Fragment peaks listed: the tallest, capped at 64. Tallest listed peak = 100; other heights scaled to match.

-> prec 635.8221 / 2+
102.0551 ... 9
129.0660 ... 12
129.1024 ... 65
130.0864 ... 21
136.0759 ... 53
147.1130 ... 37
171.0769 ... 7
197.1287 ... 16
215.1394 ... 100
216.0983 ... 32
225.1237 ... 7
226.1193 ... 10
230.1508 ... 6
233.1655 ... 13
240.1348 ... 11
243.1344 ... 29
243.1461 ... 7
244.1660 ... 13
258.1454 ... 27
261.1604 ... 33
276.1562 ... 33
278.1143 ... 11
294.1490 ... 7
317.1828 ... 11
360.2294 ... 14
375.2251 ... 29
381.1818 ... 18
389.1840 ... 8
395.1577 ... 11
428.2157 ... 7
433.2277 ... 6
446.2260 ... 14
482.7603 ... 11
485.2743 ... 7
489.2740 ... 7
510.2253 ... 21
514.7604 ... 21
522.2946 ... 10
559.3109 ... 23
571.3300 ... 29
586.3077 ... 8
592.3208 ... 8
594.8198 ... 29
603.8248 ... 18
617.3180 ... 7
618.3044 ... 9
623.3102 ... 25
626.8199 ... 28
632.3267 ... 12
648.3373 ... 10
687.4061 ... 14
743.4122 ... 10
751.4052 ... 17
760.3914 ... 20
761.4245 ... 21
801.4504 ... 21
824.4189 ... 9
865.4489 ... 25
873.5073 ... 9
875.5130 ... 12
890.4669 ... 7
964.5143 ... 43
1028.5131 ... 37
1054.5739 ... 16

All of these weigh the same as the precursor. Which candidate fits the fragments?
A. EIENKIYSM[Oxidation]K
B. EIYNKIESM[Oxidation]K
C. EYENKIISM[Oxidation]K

Answer: B
Looking at matched b and y ions, we get 7 for A, 14 for B and 5 for C.

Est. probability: 0.99
Interpreted peaks:
| m/z | ion |
|---|---|
| 215.1394 | a2 |
| 129.1024 | y1-H2O |
| 136.0759 | Imm-Y |
| 964.5143 | y8-CH4SO |
| 1028.5131 | y8 |
| 147.1130 | y1 |
| 243.1344 | b2 |
| 626.8199 | p-H2O²⁺ |
| 865.4489 | y7 |
| 623.3102 | y5 |
| 559.3109 | y5-CH4SO |
| 761.4245 | b6 |
| 130.0864 | y1-NH3 |
| 514.7604 | y8²⁺ |
| 510.2253 | y4 |
| 801.4504 | y7-CH4SO |
| 381.1818 | y3 |
| 603.8248 | p-CH4SO²⁺ |
| 751.4052 | y6 |
| 687.4061 | y6-CH4SO |
| 446.2260 | y4-CH4SO |
| 278.1143 | int(YN) |
| 482.7603 | y8-CH4SO²⁺ |
| 317.1828 | y3-CH4SO |
| 648.3373 | b5 |
| 743.4122 | b6-H2O |
| 102.0551 | a1 |
| 294.1490 | y2 |
| 225.1237 | b2-H2O |
| 890.4669 | b7 |
| 243.1461 | int(NK) |
| 485.2743 | int(NKIE) |
| 230.1508 | y2-CH4SO |
| 433.2277 | y7²⁺ |